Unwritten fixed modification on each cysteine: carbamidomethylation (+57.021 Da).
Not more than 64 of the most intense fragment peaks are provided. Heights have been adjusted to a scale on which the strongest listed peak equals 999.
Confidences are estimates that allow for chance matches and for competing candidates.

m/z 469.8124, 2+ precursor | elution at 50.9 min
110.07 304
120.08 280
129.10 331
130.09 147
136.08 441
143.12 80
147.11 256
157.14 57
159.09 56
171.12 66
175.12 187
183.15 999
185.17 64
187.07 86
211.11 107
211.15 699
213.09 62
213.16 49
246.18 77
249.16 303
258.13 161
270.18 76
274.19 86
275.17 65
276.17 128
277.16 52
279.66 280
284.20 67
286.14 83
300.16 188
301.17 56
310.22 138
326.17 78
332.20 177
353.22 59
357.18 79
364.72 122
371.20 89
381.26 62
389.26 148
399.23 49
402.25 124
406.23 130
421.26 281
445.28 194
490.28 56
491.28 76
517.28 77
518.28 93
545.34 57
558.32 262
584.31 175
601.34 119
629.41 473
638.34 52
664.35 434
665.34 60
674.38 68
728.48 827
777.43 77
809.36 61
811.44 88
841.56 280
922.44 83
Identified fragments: 129.10 is y1-H2O, 130.09 is y1-NH3, 147.11 is y1, 183.15 is a2, 211.15 is b2, 275.17 is y3, 284.20 is int LVA, 310.22 is b3, 332.20 is y4, 381.26 is b4, 445.28 is y5, 629.41 is y7, 728.48 is y8, 841.56 is y9
Call: PLVAILGGAK (confidence 99%)
Elemental formula: C44H79N11O11
Calculated mass: 937.5961 Da
Precursor error: +15.1 ppm
Intensity explained: 43%
Bond coverage: 8 of 9
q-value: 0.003

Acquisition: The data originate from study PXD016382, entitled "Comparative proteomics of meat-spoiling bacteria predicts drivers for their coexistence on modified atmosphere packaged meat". Experimental condition: material: bacterial cells; medium: meat simulation medium; time: exponential growth phase. Protein digestion was performed with trypsin. MS/MS on Q Exactive HF-X, fragmentation by HCD.